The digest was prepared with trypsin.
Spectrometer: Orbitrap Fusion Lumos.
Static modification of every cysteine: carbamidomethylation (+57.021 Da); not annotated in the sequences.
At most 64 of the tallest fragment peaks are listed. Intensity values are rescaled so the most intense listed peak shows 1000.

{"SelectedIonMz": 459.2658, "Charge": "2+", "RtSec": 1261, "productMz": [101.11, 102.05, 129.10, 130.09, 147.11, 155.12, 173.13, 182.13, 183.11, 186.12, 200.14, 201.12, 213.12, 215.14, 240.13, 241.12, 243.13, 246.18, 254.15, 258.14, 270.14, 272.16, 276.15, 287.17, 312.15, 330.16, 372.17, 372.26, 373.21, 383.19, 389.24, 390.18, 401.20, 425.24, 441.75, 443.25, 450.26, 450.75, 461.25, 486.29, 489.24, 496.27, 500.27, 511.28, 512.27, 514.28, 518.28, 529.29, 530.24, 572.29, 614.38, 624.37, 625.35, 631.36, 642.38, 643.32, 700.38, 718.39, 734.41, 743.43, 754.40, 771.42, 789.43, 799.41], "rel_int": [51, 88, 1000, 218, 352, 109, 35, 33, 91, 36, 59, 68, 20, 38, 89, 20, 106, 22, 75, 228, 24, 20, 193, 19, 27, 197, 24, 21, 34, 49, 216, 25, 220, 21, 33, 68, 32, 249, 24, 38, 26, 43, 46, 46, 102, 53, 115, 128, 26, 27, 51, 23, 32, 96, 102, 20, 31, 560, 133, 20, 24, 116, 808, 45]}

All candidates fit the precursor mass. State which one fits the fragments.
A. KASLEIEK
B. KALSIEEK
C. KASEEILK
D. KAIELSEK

A, i.e. KASLEIEK. Count of matched b and y ions: 12 for A, 8 for B, 7 for C and 7 for D.

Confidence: confident
Marked peaks: 147.11: y1, 276.15: y2, 389.24: y3, 518.28: y4, 631.36: y5, 718.39: y6, 789.43: y7, 200.14: b2, 287.17: b3, 529.29: b5, 642.38: b6, 771.42: b7, 129.10: y1-H2O, 130.09: y1-NH3, 258.14: y2-H2O, 500.27: y4-H2O, 700.38: y6-H2O, 182.13: b2-H2O, 183.11: b2-NH3, 270.14: b3-NH3, 511.28: b5-H2O, 512.27: b5-NH3, 624.37: b6-H2O, 625.35: b6-NH3, 754.40: b7-NH3, 101.11: a1, 614.38: a6, 743.43: a7, 450.26: precursor-H2O++, 450.75: precursor-NH3++, 173.13: int. SL-CO, 201.12: int. SL, 215.14: int. LE-CO, 243.13: int. LE, 254.15: int. ASL-H2O, 272.16: int. ASL, 312.15: int. SLE-H2O, 330.16: int. SLE, 372.17: int. EIE, 401.20: int. ASLE, 443.25: int. SLEI, 102.05: Imm-E